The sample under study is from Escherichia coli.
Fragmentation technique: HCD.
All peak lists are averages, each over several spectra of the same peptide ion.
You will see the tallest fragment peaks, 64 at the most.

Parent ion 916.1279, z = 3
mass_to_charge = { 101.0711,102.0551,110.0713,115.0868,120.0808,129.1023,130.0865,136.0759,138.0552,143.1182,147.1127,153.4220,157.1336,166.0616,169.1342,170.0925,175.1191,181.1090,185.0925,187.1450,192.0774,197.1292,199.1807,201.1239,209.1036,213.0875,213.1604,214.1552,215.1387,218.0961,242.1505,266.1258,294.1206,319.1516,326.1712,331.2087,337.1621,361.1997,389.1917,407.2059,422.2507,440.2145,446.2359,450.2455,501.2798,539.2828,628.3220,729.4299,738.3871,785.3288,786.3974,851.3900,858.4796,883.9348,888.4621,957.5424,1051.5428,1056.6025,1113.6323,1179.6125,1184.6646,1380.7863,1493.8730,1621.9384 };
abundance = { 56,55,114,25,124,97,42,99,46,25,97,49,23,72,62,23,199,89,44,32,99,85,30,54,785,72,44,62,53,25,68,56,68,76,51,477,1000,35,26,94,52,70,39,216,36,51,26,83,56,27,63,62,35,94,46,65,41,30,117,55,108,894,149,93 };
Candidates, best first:
1) FSPGYM[Oxidation]AM[Oxidation]AHQLPVAGVVEAVIDGVR - confident, 99%
Modifications: oxidation on M6 and oxidation on M8
Elemental formula: C122H192N32O36S2
Theoretical neutral mass: 2745.3618 Da
Matched intensity: 56%
From protein: Adenosine deaminase (add, P22333)
Residues: 99-124
Ions assigned:
- y1, 175.1191
- y3, 331.2087
- y4, 446.2359
- y7, 729.4299
- y8, 858.4796
- y9, 957.5424
- y10, 1056.6025
- y11, 1113.6323
- y12, 1184.6646
- y14, 1380.7863
- y15, 1493.8730
- y16, 1621.9384
- y22²⁺, 1179.6125
- b4, 389.1917
- internal AHQ, 337.1621
- internal AHQL, 450.2455
- immonium Q, 101.0711
- immonium E, 102.0551
- immonium H, 110.0713
- immonium F, 120.0808
- immonium Y, 136.0759